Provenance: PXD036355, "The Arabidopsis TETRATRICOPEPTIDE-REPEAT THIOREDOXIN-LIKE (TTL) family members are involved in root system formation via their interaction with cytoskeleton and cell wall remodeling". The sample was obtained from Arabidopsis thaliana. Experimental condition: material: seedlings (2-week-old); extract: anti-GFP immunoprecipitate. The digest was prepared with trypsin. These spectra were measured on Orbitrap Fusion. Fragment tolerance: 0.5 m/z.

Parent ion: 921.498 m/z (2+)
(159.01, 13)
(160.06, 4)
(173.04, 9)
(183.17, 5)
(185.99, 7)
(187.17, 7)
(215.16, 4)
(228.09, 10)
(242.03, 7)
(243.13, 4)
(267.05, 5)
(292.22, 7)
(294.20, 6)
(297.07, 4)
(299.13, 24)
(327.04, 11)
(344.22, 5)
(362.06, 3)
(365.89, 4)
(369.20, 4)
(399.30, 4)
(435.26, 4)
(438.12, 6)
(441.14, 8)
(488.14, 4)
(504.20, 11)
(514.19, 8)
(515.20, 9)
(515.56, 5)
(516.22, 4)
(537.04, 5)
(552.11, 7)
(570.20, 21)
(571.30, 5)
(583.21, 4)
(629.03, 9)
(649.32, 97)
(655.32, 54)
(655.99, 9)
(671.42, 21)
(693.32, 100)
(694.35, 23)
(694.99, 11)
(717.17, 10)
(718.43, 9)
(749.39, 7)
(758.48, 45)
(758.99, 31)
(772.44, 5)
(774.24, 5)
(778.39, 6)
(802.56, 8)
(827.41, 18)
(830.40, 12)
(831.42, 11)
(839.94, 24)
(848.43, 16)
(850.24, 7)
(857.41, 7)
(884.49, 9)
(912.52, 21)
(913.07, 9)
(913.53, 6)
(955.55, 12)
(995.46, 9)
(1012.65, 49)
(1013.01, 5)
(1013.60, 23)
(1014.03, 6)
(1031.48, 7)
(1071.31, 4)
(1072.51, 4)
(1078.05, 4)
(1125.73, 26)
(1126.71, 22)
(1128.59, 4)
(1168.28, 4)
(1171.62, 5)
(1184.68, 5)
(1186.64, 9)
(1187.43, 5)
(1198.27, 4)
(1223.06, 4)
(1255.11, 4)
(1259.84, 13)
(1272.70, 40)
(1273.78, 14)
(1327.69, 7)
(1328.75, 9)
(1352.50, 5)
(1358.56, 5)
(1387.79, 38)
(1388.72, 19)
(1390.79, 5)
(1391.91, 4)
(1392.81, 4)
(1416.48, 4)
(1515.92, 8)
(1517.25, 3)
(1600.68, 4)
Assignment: YYKDFLGQGVRPSALK
Est. probability: 0.99
Alternative assignments: nothing close
Modifications: none
Elemental formula: C86H132N22O23
Calculated mass: 1840.9836 Da
Share of listed intensity explained: 43%
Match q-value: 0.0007
Protein: Beta-glucosidase 22 (BGLU22, Q9C8Y9)
Location: 505-520
Neutral mass: 1840.981 Da
Annotated peaks: 515.20: y5, 671.42: y6 +R, 827.41: y8 +GV, 955.55: y9 +Q, 1012.65: y10 +G, 1125.73: y11 +L, 1272.70: y12 +F, 1387.79: y13 +D, 1515.92: y14 +K, 758.48: y14++, 327.04: b2 +YY, 570.20: b4 +KD, 717.17: b5 +F, 830.40: b6 +L, 1072.51: b9 +GQG, 1171.62: b10 +V, 1327.69: b11 +R, 848.43: b15++, 995.46: y10-NH3, 438.12: b3-NH3, 655.32: b11-H2O++, 299.13: a2, 802.56: a6, 912.52: parent-H2O++, 571.30: b4 13C, 1126.71: y11 13C, 1273.78: y12 13C, 1388.72: y13 13C